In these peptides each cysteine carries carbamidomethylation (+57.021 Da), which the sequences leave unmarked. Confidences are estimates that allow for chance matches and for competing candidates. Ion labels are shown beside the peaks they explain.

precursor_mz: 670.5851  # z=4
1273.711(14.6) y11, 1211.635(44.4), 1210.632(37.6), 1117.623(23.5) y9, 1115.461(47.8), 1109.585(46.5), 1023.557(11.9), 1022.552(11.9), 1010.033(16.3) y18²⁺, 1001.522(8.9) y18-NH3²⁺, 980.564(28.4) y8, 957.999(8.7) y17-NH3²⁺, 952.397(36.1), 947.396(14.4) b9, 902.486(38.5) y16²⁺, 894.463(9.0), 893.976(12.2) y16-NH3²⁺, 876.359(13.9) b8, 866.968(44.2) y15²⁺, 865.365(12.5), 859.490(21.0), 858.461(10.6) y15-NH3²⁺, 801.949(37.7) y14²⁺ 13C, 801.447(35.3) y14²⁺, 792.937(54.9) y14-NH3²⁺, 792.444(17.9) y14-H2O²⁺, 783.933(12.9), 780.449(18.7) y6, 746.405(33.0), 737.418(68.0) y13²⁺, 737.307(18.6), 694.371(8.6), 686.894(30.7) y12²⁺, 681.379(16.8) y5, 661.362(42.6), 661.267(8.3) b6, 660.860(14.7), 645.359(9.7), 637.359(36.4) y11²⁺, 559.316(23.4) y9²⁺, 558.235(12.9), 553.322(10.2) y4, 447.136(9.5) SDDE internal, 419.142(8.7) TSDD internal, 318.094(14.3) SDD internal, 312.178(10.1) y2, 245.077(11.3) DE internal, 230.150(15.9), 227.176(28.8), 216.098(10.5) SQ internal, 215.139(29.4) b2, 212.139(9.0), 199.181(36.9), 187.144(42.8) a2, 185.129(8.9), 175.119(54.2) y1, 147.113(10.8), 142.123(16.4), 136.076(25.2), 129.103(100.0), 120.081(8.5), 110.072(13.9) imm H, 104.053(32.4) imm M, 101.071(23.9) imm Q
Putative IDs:
- ITSDDESQAMQTVGVHSIVQQLHR (confidence 0.99)
PTMs: none
Intensity explained: 55%
Bond coverage: 15 of 23
Species: Homo sapiens
Stretches of unproven order: I1-T2, S3-E6, S7-Q8, G14-V15, S17-I18, Q21-L22

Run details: The sample originates from Homo sapiens. The fragmentation method was HCD.